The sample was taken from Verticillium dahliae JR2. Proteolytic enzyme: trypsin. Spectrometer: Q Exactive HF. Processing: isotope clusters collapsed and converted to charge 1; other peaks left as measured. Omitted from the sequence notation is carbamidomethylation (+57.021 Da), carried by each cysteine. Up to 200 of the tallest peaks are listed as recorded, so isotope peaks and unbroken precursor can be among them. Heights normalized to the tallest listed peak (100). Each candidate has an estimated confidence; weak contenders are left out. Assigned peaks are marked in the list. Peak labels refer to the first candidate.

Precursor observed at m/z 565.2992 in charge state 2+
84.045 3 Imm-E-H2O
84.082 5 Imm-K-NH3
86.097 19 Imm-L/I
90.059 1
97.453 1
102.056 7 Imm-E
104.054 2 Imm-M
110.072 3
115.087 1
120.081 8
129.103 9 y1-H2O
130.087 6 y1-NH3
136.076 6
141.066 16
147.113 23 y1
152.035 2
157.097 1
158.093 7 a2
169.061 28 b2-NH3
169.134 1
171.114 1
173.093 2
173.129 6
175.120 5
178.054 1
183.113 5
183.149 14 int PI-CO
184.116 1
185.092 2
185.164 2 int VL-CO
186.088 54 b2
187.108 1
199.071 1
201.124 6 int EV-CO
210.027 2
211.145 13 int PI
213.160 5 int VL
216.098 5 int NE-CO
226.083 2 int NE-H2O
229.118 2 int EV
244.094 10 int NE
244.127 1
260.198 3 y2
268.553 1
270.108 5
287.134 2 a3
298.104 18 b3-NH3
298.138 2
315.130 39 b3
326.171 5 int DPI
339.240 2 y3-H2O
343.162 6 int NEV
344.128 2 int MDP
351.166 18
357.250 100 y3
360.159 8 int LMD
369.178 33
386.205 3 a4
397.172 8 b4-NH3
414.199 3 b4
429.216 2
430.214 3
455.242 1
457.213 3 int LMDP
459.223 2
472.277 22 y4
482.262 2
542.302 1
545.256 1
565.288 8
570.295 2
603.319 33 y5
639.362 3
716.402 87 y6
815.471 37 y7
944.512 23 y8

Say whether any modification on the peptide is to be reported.
No reportable modification.

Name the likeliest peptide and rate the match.
ANEVLMDPIK 99%

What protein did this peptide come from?
J domain-containing protein (BJF96_g3646, A0A2J8DTF0), residues 154 to 163.